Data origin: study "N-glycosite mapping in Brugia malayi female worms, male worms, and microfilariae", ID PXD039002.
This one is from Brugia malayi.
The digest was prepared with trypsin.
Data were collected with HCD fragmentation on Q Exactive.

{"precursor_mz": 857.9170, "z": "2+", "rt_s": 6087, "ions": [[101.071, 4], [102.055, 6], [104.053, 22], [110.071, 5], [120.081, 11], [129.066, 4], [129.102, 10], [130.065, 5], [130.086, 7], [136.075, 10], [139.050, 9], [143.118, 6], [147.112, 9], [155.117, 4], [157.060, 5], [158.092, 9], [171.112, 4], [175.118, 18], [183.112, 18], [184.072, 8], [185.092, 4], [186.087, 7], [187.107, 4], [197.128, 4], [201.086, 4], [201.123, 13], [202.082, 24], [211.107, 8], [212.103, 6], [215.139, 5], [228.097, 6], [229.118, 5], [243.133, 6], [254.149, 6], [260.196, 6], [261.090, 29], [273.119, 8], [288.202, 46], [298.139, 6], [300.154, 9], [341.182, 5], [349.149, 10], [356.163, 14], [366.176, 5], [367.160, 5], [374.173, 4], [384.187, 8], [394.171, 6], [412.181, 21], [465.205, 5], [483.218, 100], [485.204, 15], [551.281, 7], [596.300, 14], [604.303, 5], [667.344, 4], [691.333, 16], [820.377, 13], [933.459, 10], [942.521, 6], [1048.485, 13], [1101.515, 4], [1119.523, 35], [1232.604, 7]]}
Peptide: [Gln->pyro-Glu]-QVSNAIADLESNSDIR - confident
Molecular formula: C70H115N21O29; Calculated mass: 1713.8170 Da; Share of listed intensity explained: 66%; Bond coverage: 12 of 15; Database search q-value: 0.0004; Precursor neutral mass: 1713.819 Da; Order not shown by the fragments: Q1-V2, N12-D14
Fragment annotation: 175.118 y1 | 288.202 y2 | 604.303 y5 | 691.333 y6 | 820.377 y7 | 933.459 y8 | 1048.485 y9 | 1119.523 y10 | 1232.604 y11 | 211.107 b2 | 298.139 b3 | 412.181 b4 | 483.218 b5 | 596.300 b6 | 667.344 b7 | 158.092 y1-NH3 | 1101.515 y10-H2O | 394.171 b4-H2O | 465.205 b5-H2O | 183.112 a2 | 384.187 a4 | 184.072 internal-SN-H2O | 186.087 internal-NA | 187.107 internal-VS | 201.123 internal-DL-CO | 202.082 internal-SN | 215.139 internal-LE-CO | 229.118 internal-DL | 243.133 internal-LE | 273.119 internal-SNA | 300.154 internal-IAD | 101.071 Q immonium | 102.055 E immonium